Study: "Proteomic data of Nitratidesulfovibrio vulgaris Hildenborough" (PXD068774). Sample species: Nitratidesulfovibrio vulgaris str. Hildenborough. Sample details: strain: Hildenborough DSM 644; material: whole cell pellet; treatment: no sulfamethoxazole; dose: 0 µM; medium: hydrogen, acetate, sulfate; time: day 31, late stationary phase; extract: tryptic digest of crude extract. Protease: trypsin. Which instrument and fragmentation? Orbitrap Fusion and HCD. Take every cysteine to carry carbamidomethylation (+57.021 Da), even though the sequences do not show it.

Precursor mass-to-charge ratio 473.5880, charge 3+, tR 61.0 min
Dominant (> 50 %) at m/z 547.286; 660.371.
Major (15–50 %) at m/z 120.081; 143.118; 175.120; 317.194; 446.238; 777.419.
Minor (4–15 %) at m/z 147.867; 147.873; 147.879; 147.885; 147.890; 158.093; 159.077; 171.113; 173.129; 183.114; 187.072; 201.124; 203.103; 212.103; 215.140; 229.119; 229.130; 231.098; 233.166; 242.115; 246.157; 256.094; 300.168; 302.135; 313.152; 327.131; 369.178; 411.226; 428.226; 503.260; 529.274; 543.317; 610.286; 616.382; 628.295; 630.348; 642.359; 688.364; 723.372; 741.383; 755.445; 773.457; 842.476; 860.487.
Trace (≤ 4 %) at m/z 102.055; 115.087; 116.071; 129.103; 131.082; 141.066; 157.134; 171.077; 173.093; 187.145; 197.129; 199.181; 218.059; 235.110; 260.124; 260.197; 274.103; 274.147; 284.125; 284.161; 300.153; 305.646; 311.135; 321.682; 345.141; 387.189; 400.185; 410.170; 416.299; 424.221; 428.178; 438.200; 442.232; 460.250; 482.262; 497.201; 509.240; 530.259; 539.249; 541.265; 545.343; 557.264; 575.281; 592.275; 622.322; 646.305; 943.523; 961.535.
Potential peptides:
* LDASATSILTEAAR: 99%
Calculated mass: 1417.7413 Da | Precursor error: +0.6 ppm | Intensity explained: 64% | Organism: Nitratidesulfovibrio vulgaris | Observed mass: 1417.742 Da | Residues the ladder does not order: L1-D2
Peak assignments:
175.120 → y1
246.157 → y2
317.194 → y3
446.238 → y4
547.286 → y5
274.147 → y5^2
660.371 → y6
773.457 → y7
860.487 → y8
961.535 → y9
229.119 → b2
300.153 → b3
387.189 → b4
646.305 → b7
158.093 → y1-NH3
229.130 → y2-NH3
300.168 → y3-NH3
428.226 → y4-H2O
529.274 → y5-H2O
530.259 → y5-NH3
642.359 → y6-H2O
321.682 → y6-H2O^2
755.445 → y7-H2O
842.476 → y8-H2O
943.523 → y9-H2O
369.178 → b4-H2O
541.265 → b6-H2O
628.295 → b7-H2O
741.383 → b8-H2O
201.124 → a2
131.082 → internal-AS-CO
141.066 → internal-AS-H2O
159.077 → internal-AS
173.093 → internal-AT
187.072 → internal-DA
187.145 → internal-LT-CO
197.129 → internal-LT-H2O
203.103 → internal-TE-CO
215.140 → internal-LT
231.098 → internal-TE
242.115 → internal-SAT-H2O
256.094 → internal-DAS-H2O
260.124 → internal-SAT
274.103 → internal-DAS
284.125 → internal-TEA-H2O
302.135 → internal-TEA
345.141 → internal-DASA
102.055 → Imm-E